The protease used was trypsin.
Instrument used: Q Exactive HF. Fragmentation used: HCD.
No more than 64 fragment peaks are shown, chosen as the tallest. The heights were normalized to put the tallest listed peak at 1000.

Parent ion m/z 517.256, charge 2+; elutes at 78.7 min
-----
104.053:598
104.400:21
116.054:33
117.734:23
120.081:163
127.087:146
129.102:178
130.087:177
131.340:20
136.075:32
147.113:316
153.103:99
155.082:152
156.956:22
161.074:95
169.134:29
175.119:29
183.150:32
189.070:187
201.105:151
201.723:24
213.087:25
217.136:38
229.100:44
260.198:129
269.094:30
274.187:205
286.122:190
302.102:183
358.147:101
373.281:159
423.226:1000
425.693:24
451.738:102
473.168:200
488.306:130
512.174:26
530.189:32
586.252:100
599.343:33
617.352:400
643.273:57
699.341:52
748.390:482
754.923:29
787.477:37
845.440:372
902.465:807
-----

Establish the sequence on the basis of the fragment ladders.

The precursor ion (m/z 517.256, charge 2+) has a neutral mass of 1032.497 Da.

Here is the y series, read from the C-terminus and starting from water plus a proton (19.018):
y1 147.113: +128.095 = K
y2 260.198: +113.085 = L/I
y3 373.281: +113.083 = L/I
y4 488.306: +115.025 = D
y5 617.352: +129.046 = E
y6 748.390: +131.038 = M
y7 845.440: +97.050 = P
y8 902.465: +57.025 = G
Subtract the last y ion from the whole peptide (MH+): 131.04 = M

b series | from N-terminus | start H+ (1.007):
b2 189.070: +188.063 = a gap that could be G + M, or S + T
b3 286.122: +97.052 = P

The matched peptide is MGPMEDILK, calculated mass 1032.498 Da. The ladders do not distinguish L from I.

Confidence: confident, 99%
What each peak is:
423.226	y7^2+
902.465	y8
104.053	imm. M
748.390	y6
617.352	y5
845.440	y7
147.113	y1
473.168	internal PMED
286.122	b3
189.070	b2
129.102	y1-H2O
130.087	y1-NH3
373.281	y3
155.082	internal GP
201.105	internal PM-CO
127.087	internal GP-CO
488.306	y4
260.198	y2
451.738	y8^2+
586.252	internal PMEDI
161.074	a2
699.341	internal PMEDIL
229.100	internal PM
599.343	y5-H2O